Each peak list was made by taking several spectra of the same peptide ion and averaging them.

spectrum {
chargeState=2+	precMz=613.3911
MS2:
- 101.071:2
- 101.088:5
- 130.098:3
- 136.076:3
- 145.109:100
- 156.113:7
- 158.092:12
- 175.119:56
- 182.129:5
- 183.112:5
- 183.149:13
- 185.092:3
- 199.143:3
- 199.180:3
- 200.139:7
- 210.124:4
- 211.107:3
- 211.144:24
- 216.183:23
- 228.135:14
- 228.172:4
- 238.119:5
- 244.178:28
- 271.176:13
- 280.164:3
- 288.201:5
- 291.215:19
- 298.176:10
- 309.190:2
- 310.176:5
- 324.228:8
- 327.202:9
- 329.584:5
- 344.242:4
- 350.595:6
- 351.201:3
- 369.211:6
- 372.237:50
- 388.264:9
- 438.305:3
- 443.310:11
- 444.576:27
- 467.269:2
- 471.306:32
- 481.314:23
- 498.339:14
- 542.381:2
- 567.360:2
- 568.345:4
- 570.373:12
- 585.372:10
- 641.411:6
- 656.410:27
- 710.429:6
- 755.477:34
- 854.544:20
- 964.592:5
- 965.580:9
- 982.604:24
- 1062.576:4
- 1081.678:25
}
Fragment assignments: y1 (175.119), y2 (288.201), y4 (498.339), y5 (585.372), y6 (656.410), y7 (755.477), y8 (854.544), y9 (982.604), b1 (244.178), b2 (372.237), b3 (471.306), b4 (570.373), b5 (641.411), y1-NH3 (158.092), y2-NH3 (271.176), y4-NH3 (481.314), y5-H2O (567.360), y5-NH3 (568.345), y9-H2O (964.592), y9-NH3 (965.580), b6-H2O (710.429), a1 (216.183), a2 (344.242), a3 (443.310), a4 (542.381), internal PL-CO (183.149), internal SP (185.092), internal VV (199.143), internal QV-CO (200.139), internal PL (211.144), internal QV (228.135), internal SPL-H2O (280.164), internal SPL (298.176), internal PLI (324.228), internal QVV (327.202), internal ASPL (369.211), immonium Q (101.071), whole tag (145.109)
Peptide: (+144.10)-VQVVASPLIR - 99%
Modified residues: an iTRAQ 4-plex tag on the N-terminus; Chemical formula: C53[13C]3H100N15[15N]O14; Monoisotopic mass: 1224.7676 Da; Bond coverage: 8 of 9; Protein match: PsbP domain-containing protein 6, chloroplastic (PPD6, Q9LXX5); Position in protein: 149-158

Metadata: organism=Arabidopsis thaliana. Acquired with HCD fragmentation.